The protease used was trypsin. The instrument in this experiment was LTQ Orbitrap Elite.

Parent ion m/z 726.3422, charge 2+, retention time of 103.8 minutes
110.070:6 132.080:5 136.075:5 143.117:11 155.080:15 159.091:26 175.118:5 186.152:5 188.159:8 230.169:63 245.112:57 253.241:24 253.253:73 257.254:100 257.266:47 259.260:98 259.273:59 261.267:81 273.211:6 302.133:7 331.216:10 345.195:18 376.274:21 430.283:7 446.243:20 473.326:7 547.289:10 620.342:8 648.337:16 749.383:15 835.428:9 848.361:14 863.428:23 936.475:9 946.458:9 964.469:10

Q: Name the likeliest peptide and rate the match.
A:
#1 (tmt)-TDTTTNTWGPE | near certain, 99%

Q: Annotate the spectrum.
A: y2 +PE (245.112), y3 +G (302.133), b1 +(tmt)-T (331.216), b2 +D (446.243), b3 +T (547.289), b4 +T (648.337), b5 +T (749.383), b6 +N (863.428), b7 +T (964.469), b7-18 (946.458), a4 (620.342), a6 (835.428), a7 (936.475), imm W (159.091), intact tag (230.169)

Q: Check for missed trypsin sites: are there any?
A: Missed sites: 0.

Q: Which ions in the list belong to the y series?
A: y2 and y3.

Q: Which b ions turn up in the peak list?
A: b1, b2, b3, b4, b5, b6 and b7.